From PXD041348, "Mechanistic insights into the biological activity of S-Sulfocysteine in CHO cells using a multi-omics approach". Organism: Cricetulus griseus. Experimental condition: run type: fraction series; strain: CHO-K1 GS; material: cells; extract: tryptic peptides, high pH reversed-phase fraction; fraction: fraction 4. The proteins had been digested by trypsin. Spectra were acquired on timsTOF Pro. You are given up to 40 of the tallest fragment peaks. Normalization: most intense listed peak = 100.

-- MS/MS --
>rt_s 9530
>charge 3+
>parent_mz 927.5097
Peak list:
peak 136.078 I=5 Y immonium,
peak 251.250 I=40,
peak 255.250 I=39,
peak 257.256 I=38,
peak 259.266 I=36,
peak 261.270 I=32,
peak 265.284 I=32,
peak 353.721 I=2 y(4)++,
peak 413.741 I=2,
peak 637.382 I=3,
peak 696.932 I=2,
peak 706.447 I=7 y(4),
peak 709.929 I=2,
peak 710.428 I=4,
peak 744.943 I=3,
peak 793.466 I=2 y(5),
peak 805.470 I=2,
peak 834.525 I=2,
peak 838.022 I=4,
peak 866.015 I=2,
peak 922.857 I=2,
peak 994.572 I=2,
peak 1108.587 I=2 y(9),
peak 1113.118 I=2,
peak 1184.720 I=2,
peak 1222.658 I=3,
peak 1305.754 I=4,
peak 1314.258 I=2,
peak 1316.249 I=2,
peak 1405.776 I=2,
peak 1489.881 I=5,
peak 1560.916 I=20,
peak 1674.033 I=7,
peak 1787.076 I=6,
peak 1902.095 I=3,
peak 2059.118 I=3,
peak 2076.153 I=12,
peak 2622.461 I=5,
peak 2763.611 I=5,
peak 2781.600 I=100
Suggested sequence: (tmtpro)-M(ox)RYVASYLLAALGGNSSPSAK(tmtpro) - 60%
Observed mass: 2779.507 Da